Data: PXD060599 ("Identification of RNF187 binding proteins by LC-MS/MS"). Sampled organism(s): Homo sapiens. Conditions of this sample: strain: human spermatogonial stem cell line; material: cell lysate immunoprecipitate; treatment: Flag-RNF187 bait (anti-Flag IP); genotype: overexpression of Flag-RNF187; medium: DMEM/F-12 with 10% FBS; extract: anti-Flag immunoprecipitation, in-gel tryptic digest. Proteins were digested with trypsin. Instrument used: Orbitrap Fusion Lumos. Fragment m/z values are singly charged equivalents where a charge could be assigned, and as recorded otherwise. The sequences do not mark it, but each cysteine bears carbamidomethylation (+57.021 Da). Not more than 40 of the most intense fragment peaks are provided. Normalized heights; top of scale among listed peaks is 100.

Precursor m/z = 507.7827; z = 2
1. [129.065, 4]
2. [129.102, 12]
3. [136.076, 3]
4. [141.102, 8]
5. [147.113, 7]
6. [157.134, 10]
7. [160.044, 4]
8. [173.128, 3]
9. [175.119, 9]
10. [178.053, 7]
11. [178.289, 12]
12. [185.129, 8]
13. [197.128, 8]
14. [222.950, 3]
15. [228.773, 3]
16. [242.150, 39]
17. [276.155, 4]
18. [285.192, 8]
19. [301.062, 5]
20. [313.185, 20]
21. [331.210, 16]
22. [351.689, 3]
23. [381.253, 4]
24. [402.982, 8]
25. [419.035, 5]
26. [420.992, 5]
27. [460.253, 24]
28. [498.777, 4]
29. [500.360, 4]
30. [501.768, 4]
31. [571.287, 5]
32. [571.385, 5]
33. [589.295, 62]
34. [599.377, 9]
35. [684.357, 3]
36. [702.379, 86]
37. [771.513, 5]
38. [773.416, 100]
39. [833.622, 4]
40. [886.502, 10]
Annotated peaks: y1 +R = 175.119, y2 +K(+27.99) = 331.210, y3 +E = 460.253, y4 +E = 589.295, y5 +L = 702.379, y5++ = 351.689, y6 +A = 773.416, y7 +L = 886.502, b2 +GA = 129.065, b3 +L = 242.150, b4 +A = 313.185, b7 +LEE = 684.357, y4-H2O = 571.287, a4 = 285.192, precursor-H2O++ = 498.777, int AL-CO = 157.134, int AL = 185.129
Proposed peptides:
1) GALALEEK(+27.99)R: good, 90%
PTMs: formylation on K8
Chemical formula: C43H75N13O15
Theoretical neutral mass: 1013.5506 Da
Precursor error: +0.3 ppm
Explained intensity: 76%
Protein's organism: Homo sapiens
Neutral mass: 1013.551 Da